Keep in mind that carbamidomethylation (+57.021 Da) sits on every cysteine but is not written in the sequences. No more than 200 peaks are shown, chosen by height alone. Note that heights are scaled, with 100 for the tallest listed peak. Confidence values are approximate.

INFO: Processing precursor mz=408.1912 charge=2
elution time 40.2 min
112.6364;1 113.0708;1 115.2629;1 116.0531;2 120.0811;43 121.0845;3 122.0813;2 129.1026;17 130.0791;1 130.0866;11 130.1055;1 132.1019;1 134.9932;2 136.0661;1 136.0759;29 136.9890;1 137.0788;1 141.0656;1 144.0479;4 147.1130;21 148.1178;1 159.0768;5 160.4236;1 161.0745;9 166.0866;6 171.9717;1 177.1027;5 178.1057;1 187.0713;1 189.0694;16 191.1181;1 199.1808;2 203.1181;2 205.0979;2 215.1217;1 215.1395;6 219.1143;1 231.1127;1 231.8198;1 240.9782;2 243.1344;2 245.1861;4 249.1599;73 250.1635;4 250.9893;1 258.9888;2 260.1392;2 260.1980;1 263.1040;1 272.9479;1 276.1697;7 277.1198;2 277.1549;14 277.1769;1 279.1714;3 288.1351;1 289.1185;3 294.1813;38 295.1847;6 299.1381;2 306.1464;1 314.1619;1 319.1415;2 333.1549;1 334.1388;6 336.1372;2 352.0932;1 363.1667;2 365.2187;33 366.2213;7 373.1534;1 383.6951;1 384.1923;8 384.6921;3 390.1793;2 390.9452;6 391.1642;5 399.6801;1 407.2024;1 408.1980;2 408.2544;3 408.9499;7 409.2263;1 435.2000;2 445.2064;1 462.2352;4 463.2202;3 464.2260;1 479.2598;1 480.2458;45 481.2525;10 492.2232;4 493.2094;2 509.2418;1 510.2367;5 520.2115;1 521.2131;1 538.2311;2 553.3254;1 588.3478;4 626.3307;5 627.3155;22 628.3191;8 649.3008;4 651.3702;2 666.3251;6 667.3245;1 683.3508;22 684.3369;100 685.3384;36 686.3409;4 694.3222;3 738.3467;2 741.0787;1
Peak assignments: {"147.1130": "y1 +K", "294.1813": "y2 +F", "365.2187": "y3 +A", "480.2458": "y4 +N(+0.98)", "627.3155": "y5 +F", "314.1619": "y5++", "684.3369": "y6 +G", "189.0694": "b2 +MG", "336.1372": "b3 +F", "129.1026": "y1-H2O", "130.0866": "y1-NH3", "276.1697": "y2-H2O", "277.1549": "y2-NH3", "462.2352": "y4-H2O", "463.2202": "y4-NH3", "161.0745": "a2", "399.6801": "precursor-NH3++", "159.0768": "int(N(+0.98)A-CO)", "177.1027": "int(GF-CO)", "187.0713": "int(N(+0.98)A)", "191.1181": "int(AF-CO)", "205.0979": "int(GF)", "219.1143": "int(AF)", "263.1040": "int(FN(+0.98))", "334.1388": "int(FN(+0.98)A)", "391.1642": "int(GFN(+0.98)A)", "120.0811": "Imm-F", "121.0845": "Imm-F iso1", "130.1055": "y1-H2O iso1", "148.1178": "y1 iso1", "178.1057": "int(GF-CO) iso1", "295.1847": "y2 iso1", "366.2213": "y3 iso1", "464.2260": "y4-NH3 iso1", "481.2525": "y4 iso1", "628.3191": "y5 iso1", "685.3384": "y6 iso1", "686.3409": "y6 iso2"}
Proposed peptide: MGFN(+0.98)AFK
Chance of being right: 0.99
Mods: deamidation on N4
Chemical formula: C38H54N8O10S
Calculated mass: 814.3684 Da
Share of listed intensity explained: 63%
Backbone bonds with an ion: 6 of 6
Protein's organism: Homo sapiens
Observed mass: 814.368 Da

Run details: The biological source of the sample is Homo sapiens. Proteolysis: trypsin. MS2 fragmentation method: HCD.